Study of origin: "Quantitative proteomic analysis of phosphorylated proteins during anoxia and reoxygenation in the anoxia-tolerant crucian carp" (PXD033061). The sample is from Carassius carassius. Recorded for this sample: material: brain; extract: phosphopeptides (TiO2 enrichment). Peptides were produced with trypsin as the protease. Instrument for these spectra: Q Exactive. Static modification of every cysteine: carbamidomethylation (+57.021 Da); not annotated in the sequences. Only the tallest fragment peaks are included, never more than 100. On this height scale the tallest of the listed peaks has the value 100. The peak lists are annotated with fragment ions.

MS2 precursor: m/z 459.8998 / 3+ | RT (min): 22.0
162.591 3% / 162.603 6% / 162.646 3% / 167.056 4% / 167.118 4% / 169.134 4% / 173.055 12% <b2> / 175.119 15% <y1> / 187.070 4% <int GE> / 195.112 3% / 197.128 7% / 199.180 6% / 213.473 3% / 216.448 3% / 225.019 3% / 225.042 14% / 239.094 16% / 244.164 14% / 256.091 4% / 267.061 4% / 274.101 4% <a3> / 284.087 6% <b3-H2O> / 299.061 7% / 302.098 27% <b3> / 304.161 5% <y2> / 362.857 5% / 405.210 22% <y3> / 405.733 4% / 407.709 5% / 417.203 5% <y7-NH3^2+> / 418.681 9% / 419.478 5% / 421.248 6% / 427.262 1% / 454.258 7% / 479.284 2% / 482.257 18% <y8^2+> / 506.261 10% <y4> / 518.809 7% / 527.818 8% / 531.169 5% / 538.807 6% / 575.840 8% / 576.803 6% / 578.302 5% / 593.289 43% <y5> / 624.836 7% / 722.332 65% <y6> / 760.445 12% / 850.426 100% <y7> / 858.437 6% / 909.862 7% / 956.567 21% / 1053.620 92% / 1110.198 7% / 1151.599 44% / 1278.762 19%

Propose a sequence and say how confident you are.
DGEIIKESTTER
P(correct): 0.99

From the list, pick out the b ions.
b2 and b3.

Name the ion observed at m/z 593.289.
m/z 593.289 represents y5, namely the last 5 residues (STTER), charge 1+.

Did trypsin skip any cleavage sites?
n = 1; after K6.